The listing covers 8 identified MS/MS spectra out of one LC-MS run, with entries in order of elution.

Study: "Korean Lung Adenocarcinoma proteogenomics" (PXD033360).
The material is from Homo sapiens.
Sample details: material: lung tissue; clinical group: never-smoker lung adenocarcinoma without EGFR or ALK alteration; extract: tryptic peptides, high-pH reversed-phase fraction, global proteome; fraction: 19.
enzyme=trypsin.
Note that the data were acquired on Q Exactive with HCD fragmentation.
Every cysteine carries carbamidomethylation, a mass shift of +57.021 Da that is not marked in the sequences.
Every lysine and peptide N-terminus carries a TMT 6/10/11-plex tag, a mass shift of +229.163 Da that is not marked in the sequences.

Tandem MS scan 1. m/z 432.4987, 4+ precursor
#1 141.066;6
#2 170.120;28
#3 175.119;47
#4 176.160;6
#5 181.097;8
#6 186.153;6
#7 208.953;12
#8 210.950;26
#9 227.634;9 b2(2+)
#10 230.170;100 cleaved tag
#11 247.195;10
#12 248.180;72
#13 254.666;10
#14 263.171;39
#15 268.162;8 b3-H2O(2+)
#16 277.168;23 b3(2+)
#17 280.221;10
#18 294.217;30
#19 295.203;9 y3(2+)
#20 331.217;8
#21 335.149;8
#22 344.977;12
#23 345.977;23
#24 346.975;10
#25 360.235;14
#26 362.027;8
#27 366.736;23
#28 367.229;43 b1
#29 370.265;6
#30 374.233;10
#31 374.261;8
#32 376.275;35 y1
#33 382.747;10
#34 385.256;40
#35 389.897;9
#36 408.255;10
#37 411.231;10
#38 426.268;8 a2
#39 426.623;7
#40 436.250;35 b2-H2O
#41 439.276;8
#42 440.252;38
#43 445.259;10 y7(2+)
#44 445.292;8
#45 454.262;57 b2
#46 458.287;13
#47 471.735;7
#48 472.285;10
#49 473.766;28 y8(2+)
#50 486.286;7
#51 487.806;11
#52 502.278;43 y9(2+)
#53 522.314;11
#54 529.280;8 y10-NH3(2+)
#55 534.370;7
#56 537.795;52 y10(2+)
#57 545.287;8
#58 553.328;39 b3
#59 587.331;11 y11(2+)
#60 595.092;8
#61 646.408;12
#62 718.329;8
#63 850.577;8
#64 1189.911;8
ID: HSVVAGGGGGEGRK isolated at M+1, probability 0.99
Modified residues: only the fixed ones | Cleavages seen: 9 of 13 | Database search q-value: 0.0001 | Neutral mass: 1725.966 Da (M+1 peak)

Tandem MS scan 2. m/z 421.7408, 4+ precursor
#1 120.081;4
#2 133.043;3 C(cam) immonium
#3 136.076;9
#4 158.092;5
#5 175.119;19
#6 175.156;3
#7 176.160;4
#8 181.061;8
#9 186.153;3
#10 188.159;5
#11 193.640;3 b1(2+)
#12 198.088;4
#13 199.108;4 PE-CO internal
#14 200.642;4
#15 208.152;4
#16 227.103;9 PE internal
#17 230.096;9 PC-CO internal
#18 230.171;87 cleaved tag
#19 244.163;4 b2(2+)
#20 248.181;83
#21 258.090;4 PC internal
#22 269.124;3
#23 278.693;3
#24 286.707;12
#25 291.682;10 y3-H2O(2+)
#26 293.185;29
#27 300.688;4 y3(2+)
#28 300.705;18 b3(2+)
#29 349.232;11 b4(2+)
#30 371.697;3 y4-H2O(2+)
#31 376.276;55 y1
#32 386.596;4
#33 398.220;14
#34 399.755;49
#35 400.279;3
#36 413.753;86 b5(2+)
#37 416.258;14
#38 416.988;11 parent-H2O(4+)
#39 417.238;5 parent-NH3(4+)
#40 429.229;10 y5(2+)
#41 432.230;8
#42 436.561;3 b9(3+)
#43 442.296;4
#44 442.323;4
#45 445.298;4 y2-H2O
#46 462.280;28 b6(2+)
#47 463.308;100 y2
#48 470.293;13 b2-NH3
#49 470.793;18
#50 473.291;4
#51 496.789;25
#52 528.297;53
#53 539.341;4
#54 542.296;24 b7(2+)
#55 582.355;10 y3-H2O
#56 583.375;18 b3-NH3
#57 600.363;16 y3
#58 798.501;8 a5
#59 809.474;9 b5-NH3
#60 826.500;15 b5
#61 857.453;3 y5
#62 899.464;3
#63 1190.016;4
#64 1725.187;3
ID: RTLPEPCHSK isolated at M+1, probability 0.99
Modified residues: only the fixed ones | Cleavages seen: 9 of 9 | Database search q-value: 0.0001 | Neutral mass: 1682.934 Da (M+1 peak)

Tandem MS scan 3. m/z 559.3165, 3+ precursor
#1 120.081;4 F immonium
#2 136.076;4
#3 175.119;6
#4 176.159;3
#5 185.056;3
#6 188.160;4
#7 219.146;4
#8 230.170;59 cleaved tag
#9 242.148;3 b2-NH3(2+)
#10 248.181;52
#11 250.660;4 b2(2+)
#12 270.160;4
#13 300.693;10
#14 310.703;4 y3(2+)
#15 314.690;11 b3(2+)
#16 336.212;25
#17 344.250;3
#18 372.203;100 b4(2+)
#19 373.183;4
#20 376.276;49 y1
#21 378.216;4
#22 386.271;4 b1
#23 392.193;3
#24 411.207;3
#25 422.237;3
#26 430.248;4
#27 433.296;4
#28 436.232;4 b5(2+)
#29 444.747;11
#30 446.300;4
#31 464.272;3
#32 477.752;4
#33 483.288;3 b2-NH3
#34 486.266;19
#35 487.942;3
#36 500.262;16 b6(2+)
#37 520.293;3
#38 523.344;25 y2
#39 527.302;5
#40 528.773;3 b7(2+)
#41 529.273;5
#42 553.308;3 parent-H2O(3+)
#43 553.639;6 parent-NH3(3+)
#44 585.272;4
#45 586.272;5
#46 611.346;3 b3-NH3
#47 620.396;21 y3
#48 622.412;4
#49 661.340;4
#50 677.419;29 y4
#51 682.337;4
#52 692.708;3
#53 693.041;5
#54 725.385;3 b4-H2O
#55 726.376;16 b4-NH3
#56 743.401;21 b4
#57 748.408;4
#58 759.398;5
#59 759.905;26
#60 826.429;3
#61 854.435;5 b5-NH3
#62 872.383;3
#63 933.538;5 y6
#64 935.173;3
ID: RNQDQQGPFK, probability 0.99
Modified residues: only the fixed ones | Cleavages seen: 9 of 9 | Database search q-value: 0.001 | Neutral mass: 1674.928 Da | Termini: one end was not made by the enzyme

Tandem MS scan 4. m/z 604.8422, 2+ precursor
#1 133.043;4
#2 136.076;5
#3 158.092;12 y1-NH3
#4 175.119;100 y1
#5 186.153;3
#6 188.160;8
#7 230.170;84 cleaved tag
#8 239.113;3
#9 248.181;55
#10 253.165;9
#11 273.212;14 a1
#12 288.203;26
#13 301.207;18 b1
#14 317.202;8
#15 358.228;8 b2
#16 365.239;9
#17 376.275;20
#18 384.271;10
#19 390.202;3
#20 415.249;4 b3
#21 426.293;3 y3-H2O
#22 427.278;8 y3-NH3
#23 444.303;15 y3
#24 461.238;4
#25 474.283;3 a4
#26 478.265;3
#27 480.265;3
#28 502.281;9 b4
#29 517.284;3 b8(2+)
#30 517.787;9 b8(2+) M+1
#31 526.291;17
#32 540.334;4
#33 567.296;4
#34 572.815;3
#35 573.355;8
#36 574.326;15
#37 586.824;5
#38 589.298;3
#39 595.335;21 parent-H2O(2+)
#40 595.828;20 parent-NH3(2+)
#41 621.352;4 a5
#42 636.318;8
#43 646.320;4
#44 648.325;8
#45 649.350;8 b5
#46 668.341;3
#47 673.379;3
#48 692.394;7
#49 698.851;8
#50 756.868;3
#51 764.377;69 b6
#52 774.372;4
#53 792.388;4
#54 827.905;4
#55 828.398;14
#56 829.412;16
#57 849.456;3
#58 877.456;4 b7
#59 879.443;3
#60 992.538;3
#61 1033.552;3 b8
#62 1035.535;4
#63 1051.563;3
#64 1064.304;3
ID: AGGSFDLRR isolated at M+1, probability 0.99
Modified residues: only the fixed ones | Cleavages seen: 8 of 8 | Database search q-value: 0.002 | Neutral mass: 1207.670 Da (M+1 peak)

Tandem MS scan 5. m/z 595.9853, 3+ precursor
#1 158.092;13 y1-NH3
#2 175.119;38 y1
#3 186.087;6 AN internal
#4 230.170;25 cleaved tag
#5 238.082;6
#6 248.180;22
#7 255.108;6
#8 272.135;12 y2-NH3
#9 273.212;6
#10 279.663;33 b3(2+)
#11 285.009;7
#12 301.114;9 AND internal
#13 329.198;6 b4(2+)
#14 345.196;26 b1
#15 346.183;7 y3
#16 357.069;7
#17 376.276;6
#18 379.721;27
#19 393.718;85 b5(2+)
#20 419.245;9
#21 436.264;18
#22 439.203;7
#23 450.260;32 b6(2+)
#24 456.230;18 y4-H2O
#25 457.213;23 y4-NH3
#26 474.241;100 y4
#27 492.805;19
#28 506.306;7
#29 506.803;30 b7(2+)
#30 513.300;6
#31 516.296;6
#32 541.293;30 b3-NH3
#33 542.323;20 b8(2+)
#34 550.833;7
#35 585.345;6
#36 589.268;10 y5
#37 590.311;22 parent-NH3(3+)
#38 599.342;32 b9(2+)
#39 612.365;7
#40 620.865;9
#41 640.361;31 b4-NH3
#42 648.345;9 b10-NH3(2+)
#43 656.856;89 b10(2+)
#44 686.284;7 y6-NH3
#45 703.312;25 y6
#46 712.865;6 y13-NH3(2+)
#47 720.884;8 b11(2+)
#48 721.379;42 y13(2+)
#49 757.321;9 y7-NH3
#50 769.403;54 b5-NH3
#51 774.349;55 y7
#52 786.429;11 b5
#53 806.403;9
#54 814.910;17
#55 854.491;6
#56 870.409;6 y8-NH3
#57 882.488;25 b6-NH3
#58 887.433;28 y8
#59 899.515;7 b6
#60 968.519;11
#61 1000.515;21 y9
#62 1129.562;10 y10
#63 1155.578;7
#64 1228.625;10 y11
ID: N[Deamidated]GRVEIIANDQGNR, probability 0.99
Modified residues: deamidation on N1 | Cleavages seen: 11 of 13 | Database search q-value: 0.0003 | Neutral mass: 1784.934 Da

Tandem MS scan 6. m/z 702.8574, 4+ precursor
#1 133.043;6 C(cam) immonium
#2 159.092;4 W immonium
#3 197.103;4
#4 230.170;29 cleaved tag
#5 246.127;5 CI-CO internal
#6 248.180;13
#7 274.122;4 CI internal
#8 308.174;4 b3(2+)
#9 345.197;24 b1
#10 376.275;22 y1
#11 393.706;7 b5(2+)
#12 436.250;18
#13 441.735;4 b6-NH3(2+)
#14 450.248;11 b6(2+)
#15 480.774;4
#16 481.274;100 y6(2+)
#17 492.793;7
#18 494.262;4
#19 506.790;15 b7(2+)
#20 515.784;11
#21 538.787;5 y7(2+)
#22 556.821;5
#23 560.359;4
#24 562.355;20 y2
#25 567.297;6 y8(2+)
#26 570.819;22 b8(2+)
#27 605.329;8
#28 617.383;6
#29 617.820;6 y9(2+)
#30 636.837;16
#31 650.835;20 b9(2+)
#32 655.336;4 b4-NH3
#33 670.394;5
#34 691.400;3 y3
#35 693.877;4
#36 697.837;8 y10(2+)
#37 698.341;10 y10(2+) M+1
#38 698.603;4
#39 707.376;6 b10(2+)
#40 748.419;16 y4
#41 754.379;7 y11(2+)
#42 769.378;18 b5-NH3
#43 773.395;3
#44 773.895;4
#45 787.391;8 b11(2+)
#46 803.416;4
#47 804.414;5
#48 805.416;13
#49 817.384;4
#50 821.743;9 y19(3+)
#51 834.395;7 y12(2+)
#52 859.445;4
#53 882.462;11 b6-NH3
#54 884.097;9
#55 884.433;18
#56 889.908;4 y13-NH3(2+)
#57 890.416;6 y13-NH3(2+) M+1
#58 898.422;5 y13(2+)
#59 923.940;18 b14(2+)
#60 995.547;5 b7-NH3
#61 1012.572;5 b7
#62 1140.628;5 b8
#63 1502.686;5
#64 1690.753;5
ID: DNRGNLLQCICTGN[Deamidated]GRGEWK isolated at M+1, probability 0.90
Modified residues: deamidation on N14 | Cleavages seen: 16 of 19 | Neutral mass: 2807.400 Da (M+1 peak)

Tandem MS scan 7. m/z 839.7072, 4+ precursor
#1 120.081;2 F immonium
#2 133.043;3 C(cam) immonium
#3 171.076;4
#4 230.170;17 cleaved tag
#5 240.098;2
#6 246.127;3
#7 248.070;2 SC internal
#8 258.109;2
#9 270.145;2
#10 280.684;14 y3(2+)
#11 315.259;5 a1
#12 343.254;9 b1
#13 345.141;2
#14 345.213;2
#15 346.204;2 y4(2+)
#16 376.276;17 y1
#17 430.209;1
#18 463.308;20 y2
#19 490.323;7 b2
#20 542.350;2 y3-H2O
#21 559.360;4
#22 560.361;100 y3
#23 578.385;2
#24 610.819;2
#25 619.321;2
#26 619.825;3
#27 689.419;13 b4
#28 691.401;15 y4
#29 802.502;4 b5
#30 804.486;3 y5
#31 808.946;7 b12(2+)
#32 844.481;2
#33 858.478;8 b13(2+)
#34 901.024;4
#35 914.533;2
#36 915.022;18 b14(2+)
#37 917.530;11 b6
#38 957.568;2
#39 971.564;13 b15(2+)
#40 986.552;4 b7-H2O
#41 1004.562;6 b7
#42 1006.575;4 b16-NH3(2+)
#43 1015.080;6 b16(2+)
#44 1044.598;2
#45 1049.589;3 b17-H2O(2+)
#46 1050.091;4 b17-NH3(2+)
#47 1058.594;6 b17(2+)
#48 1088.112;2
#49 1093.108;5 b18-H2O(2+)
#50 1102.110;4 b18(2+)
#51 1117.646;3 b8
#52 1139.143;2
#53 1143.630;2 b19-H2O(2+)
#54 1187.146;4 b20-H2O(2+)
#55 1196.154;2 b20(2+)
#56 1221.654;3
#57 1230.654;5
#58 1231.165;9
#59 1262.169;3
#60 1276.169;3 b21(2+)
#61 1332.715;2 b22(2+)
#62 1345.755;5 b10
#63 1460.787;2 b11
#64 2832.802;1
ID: IFAQLDSIIDDRVILSSSTSCLMPSK isolated at M+1, probability 0.99
Modified residues: only the fixed ones | Cleavages seen: 22 of 25 | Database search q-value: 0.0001 | Neutral mass: 3354.800 Da (M+1 peak)

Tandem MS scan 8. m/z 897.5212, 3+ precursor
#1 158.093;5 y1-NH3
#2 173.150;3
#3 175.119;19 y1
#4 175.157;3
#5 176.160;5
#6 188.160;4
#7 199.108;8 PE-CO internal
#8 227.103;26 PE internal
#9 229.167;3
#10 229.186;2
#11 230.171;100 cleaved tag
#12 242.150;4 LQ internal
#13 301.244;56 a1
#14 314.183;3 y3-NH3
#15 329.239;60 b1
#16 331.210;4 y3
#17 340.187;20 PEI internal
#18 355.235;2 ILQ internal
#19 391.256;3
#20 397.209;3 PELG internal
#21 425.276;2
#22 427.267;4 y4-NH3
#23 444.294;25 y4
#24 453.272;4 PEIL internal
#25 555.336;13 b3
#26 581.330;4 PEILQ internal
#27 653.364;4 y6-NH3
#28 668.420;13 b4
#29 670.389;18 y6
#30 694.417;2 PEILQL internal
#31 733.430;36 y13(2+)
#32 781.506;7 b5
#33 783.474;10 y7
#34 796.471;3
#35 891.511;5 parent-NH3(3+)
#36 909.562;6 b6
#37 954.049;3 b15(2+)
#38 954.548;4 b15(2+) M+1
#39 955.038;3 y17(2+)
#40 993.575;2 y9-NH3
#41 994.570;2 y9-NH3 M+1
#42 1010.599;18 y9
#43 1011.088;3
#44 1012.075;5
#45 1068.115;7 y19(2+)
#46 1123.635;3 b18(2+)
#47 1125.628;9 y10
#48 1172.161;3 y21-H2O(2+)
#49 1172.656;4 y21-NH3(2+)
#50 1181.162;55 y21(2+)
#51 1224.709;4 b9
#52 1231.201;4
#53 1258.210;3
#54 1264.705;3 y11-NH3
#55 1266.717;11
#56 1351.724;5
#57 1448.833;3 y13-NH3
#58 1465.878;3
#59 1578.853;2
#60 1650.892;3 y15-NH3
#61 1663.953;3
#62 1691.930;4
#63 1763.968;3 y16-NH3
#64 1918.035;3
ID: VPEILQLSDALRDNILPELGVR isolated at M+1, probability 0.99
Modified residues: only the fixed ones | Cleavages seen: 13 of 21 | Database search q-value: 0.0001 | Neutral mass: 2689.542 Da (M+1 peak)